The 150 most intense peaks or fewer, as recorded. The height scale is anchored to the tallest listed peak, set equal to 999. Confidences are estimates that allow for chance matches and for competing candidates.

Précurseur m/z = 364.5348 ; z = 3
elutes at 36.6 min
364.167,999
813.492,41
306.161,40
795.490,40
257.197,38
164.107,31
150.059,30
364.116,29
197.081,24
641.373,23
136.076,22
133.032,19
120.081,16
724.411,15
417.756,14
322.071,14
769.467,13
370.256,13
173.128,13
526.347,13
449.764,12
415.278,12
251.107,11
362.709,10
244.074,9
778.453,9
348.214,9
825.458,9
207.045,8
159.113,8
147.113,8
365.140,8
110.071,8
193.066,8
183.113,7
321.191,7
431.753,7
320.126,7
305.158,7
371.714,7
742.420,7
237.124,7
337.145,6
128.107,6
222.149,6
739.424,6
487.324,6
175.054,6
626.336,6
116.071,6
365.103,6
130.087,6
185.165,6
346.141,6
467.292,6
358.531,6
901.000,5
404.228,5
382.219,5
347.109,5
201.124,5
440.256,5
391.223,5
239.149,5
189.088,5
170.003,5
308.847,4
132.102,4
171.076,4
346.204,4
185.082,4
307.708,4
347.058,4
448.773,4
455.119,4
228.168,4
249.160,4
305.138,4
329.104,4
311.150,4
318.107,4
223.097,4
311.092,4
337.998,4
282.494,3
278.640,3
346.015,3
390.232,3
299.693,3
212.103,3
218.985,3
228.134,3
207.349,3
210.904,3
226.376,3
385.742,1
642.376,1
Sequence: RQIKDTVTM (0.99)
Modifications: none
Elemental formula: C45H82N14O15S
Theoretical neutral mass: 1090.5805 Da
Precursor error: +1.9 ppm
Explained intensity: 8%
Bonds covered: 5 of 8
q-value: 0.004
Protein match: Disks large homolog 5 (DLG5, Q8TDM6)
Location: 478-486
Organism: Homo sapiens
Observed mass: 1090.583 Da
Order taken from the database: R1-K4
What each peak is: 150.06 (y1) | 251.11 (y2) | 321.19 (b5++) | 358.53 (prec-H2O+++) | 362.71 (b6-H2O++) | 370.26 (a3) | 371.71 (b6++) | 526.35 (b4) | 641.37 (b5) | 642.38 (b5 13C) | 724.41 (b6-H2O) | 742.42 (b6)

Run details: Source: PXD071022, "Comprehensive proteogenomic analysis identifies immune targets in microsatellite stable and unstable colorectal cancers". Sample organism: Homo sapiens. The sample: material: primary tumor tissue (colon); clinical group: gastrointestinal stromal tumor; extract: HLA class I peptides (W6/32 immunoprecipitation). Undigested sample; no protease applied. MS used: Orbitrap Ascend.